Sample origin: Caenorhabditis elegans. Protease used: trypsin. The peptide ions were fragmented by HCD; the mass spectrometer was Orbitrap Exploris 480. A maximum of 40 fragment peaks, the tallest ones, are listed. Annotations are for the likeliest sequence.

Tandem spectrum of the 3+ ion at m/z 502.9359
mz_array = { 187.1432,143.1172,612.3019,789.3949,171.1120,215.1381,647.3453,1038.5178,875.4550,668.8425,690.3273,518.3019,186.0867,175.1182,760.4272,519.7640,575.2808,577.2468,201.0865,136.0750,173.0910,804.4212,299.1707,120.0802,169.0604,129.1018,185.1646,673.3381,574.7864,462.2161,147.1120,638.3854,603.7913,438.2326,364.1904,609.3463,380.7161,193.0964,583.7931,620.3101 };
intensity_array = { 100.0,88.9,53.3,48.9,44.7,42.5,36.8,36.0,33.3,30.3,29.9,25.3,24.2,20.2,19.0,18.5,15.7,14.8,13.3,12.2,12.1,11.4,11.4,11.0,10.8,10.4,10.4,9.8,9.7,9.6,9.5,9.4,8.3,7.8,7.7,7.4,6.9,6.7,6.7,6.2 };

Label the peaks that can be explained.
y1 +R (175.1182) | y5 (518.3019) | y6 +E (647.3453) | y7 +I (760.4272) | y7^2 (380.7161) | y8 +D (875.4550) | y8^2 (438.2326) | y9 +Y (1038.5178) | y9^2 (519.7640) | y10^2 +Q (583.7931) | y11^2 +G (612.3019) | y12^2 +I (668.8425) | b2 +AV (171.1120) | y10-H2O^2 (574.7864) | y10-NH3^2 (575.2808) | y11-NH3^2 (603.7913) | a2 (143.1172) | int(GQ) (186.0867) | int(IGQ) (299.1707) | Imm-Y (136.0750)

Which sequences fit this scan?
AVIGQYDIEGGTKR
Match confidence: 99%
Other possibilities: none

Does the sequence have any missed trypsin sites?
The enzyme failed to cut after K13, giving a count of 1.

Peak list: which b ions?
b2.